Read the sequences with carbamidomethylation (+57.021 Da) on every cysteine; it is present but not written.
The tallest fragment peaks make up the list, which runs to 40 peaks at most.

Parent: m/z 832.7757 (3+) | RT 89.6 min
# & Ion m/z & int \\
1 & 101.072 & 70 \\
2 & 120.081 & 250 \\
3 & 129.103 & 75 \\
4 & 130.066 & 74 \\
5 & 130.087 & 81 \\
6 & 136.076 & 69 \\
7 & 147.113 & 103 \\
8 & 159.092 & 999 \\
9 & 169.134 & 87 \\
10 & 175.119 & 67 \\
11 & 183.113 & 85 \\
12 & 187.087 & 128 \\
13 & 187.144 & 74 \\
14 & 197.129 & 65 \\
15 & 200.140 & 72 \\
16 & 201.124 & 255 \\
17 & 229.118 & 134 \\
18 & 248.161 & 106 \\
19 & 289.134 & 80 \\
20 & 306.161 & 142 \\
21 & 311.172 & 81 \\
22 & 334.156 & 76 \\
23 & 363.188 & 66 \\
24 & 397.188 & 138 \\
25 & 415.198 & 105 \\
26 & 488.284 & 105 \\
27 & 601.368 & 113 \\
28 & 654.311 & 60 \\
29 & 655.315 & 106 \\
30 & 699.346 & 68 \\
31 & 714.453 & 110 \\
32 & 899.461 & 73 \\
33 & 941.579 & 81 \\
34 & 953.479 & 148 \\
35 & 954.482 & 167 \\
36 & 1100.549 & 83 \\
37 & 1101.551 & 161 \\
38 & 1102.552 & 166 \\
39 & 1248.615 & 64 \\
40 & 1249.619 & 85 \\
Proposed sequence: K[GG]DQNVLSPVNCWNLLLNQVK
Estimated probability: 90%
Modifications: a diglycine remnant of ubiquitin on K1
Formula: C109H178N32O33S
Neutral mass: 2495.305 Da
Assignments: 101.072 is imm(Q); 129.103 is y1-H2O; 130.087 is y1-NH3; 147.113 is y1; 159.092 is imm(W); 311.172 is int. PVN; 488.284 is y4; 601.368 is y5; 699.346 is b5; 714.453 is y6; 899.461 is b7; 941.579 is y8

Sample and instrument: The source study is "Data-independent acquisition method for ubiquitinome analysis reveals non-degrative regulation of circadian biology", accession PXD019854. Organism: Homo sapiens. Experimental condition: strain: U2OS; material: cells; treatment: MG132 (proteasome inhibitor); dose: 10 µM; time: 4 h; medium: DMEM with 10% fetal bovine serum; extract: diGly (K-ε-GG) antibody enrichment; fraction: pool P2. The proteins were cleaved with trypsin. Fragmentation: HCD; instrument: Q Exactive.